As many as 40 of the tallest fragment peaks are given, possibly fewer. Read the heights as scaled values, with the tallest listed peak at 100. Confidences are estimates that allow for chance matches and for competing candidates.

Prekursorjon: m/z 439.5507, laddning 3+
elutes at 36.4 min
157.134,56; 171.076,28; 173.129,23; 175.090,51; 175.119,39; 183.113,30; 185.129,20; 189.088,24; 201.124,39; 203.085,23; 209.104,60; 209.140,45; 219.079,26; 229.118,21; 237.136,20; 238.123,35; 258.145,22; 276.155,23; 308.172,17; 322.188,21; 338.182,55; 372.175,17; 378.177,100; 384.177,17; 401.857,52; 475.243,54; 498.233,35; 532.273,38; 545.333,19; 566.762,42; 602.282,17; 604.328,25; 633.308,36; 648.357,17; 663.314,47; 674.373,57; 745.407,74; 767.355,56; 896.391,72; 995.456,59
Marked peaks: 378.177 y8+++ | 896.391 y6 | 995.456 y7 | 767.355 y5 | 157.134 a2 | 338.182 y2 | 475.243 y3 | 401.857 y9+++ | 566.762 y8++ | 175.119 y1 | 498.233 y7++ | 238.123 y3++ | 322.188 b3 | 185.129 b2 | 602.282 y9++ | 308.172 int(AHV) | 384.177 y5++
Top candidate: IAHVEYEHYR (0.99)
PTMs: none; Elemental formula: C60H85N17O17; Error: -0.5 ppm; Matched intensity: 49%; Protein match: Uncharacterized protein aq_545 (aq_545, O66822); Location: 227-236; Residues whose order the peaks leave open: Y6-E7

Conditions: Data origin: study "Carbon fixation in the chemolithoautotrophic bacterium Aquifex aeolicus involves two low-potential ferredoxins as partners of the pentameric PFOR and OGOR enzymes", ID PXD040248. Organism(s): Aquifex aeolicus. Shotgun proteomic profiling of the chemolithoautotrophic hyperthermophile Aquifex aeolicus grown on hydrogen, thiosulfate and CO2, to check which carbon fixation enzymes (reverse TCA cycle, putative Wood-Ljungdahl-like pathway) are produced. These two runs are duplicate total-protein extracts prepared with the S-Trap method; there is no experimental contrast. Sample details: strain: VF5; material: cells; medium: SME mineral medium with thiosulfate under H2/CO2; time: late exponential phase; extract: total protein extract (5% SDS), S-Trap digestion. The protease used was trypsin. Spectra were recorded on Q Exactive using HCD fragmentation.